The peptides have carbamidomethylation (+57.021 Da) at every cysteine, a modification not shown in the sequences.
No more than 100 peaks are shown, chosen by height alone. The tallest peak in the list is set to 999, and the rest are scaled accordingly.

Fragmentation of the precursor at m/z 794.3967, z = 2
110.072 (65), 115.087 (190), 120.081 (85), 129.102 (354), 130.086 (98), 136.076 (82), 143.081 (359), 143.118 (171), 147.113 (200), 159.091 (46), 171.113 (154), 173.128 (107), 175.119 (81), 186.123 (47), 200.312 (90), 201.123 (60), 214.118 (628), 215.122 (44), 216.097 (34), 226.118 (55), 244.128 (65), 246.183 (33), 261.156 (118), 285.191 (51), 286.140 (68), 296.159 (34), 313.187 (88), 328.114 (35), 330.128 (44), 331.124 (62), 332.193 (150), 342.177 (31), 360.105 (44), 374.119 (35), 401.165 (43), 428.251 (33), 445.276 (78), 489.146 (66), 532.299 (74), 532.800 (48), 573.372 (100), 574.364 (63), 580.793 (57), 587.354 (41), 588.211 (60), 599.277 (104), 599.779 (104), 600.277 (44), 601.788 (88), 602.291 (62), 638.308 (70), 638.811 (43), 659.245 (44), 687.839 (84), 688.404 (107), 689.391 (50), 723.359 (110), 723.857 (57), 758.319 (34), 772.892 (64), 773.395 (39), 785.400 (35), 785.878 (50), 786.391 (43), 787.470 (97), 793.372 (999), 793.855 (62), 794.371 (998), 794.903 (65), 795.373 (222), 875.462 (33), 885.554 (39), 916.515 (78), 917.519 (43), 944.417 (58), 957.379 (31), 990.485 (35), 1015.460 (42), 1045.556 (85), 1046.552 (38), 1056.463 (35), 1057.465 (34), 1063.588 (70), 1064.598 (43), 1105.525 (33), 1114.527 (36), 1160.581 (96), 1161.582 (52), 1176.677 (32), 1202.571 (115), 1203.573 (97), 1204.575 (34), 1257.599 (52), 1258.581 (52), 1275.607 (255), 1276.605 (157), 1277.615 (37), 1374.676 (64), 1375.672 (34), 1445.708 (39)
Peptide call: [+43.0058]-VAVDDEEVDKIANK
Reliability: probable, 90%
Elemental formula: C66H110N18O27 | Calculated mass: 1586.7788 Da | Backbone bonds with an ion: 13 of 13 | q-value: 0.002 | Precursor neutral mass: 1586.779 Da | Order not fixed by the main ion series: none
Assigned peaks: {"214.118": "b2", "143.081": "b1", "129.102": "y1-H2O", "1275.607": "y11", "147.113": "y1", "115.087": "a1", "143.118": "internal-AV-CO", "1276.605": "y11 iso1", "171.113": "internal-AV", "332.193": "y3", "261.156": "y2", "723.359": "y13++", "688.404": "y6", "573.372": "y5", "130.086": "y1-NH3", "787.470": "y7", "1160.581": "y10", "313.187": "b3", "1045.556": "y9", "687.839": "y12++", "916.515": "y8", "445.276": "y4", "638.308": "y11++", "286.140": "internal-AVD", "489.146": "internal-DDEE", "244.128": "y2-NH3", "1374.676": "y12", "580.793": "y10++", "723.857": "y13++ iso1", "1258.581": "y11-NH3", "1161.582": "y10 iso1", "1257.599": "y11-H2O", "285.191": "a3", "785.878": "precursor-NH3++", "186.123": "a2", "330.128": "internal-VDD", "215.122": "b2 iso1", "360.105": "internal-DDE", "638.811": "y11++ iso1", "401.165": "internal-AVDD", "917.519": "y8 iso1", "1445.708": "y13", "1046.552": "y9 iso1", "1277.615": "y11 iso2", "374.119": "internal-DEE", "1375.672": "y12 iso1", "428.251": "y4-NH3"}

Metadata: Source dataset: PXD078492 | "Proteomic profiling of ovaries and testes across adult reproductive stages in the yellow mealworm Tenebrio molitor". Biological source: Tenebrio molitor. Conditions of this sample: material: ovary; time: 1 days post-eclosion. Digestion protease: trypsin. Instrument used: Q Exactive HF. Fragmentation used: HCD.